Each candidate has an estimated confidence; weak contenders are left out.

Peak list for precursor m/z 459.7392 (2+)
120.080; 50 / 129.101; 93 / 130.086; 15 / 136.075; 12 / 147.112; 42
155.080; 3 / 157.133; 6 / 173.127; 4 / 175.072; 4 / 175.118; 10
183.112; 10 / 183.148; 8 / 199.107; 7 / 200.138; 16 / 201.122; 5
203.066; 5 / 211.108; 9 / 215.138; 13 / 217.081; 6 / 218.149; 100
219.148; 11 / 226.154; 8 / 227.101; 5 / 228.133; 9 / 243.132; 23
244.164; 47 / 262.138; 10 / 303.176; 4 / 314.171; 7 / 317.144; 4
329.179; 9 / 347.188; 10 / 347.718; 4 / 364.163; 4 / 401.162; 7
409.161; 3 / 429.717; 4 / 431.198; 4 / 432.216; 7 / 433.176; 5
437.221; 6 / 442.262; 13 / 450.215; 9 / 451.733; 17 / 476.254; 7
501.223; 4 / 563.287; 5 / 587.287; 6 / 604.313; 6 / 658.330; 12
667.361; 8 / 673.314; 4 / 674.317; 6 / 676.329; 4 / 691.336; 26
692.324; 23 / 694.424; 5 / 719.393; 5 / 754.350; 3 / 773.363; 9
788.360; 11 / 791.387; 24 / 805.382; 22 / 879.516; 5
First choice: LNSQTMPK, probability 99%
Modified residues: none; Chemical formula: C38H67N11O13S; Monoisotopic mass: 917.4641 Da; Error: -0.2 ppm; Share of listed intensity explained: 39%; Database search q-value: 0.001; Protein match: Zygote defective protein 9 (zyg-9, G5EEM5); Protein positions: 451-458; Taxon: Caenorhabditis elegans; Residues whose order the peaks leave open: T5-M6
Matched peaks: [(129.101, "y1-H2O"), (130.086, "y1-NH3"), (147.112, "y1"), (200.138, "a2"), (211.108, "b2-NH3"), (226.154, "y2-H2O"), (228.133, "b2"), (244.164, "y2"), (317.144, "int. SQT"), (476.254, "y4"), (587.287, "y5-NH3"), (604.313, "y5"), (674.317, "y6-NH3"), (691.336, "y6"), (754.350, "b7-H2O"), (788.360, "y7-NH3"), (805.382, "y7")]

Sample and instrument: The sample originates from Caenorhabditis elegans. Experimental condition: material: embryos; treatment: heat stress (26 °C); extract: GFP-Trap immunoprecipitation. Peptides were produced with trypsin as the protease. Which instrument and fragmentation? Orbitrap Exploris 480 and HCD.